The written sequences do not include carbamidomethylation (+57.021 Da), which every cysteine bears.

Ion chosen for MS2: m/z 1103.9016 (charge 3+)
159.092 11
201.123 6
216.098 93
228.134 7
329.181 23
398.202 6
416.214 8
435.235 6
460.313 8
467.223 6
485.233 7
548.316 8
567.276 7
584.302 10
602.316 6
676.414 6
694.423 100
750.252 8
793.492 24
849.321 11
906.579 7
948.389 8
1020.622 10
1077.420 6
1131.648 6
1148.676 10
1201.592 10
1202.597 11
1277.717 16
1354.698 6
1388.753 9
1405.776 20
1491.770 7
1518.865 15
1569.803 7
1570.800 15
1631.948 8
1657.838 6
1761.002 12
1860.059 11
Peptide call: TNLSSVSDCMQQVVELLQEQNIVPHTVIK, probability 99%
Molecular formula: C141H237N39O48S2 | Theoretical neutral mass: 3308.6745 Da | Cleavages seen: 16 of 28 | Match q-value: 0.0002 | Measured neutral mass: 3308.683 Da | Order not shown by the fragments: T1-N2, S5-V6, S7-V13, P24-H25, T26-K29
Peak annotations:
m/z 201.123: int(LS)
m/z 216.098: b2
m/z 228.134: int(NL)
m/z 329.181: b3
m/z 398.202: b4-H2O
m/z 416.214: b4
m/z 435.235: int(VPHT)
m/z 460.313: y4
m/z 485.233: b5-H2O
m/z 548.316: int(PHTVI)
m/z 584.302: b6-H2O
m/z 602.316: b6
m/z 676.414: y6-H2O
m/z 694.423: y6
m/z 793.492: y7
m/z 906.579: y8
m/z 1020.622: y9
m/z 1131.648: y10-NH3
m/z 1148.676: y10
m/z 1277.717: y11
m/z 1354.698: y23++
m/z 1388.753: y12-NH3
m/z 1405.776: y12
m/z 1518.865: y13
m/z 1631.948: y14
m/z 1761.002: y15
m/z 1860.059: y16

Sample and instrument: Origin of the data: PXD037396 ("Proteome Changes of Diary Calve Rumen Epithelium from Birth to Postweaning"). Species sampled: Bos taurus. Rumen epithelium ground in liquid nitrogen, lysed in urea buffer, reduced, alkylated, acetone precipitated, trypsin digested and C18 desalted. Label-free nanoLC-MS/MS on a C18 column with a Q Exactive HF, data-dependent top-40 HCD. Conditions of this sample: strain: Holstein; material: rumen epithelium. Protein cleavage by trypsin. Note that the data were acquired on Q Exactive HF with HCD fragmentation.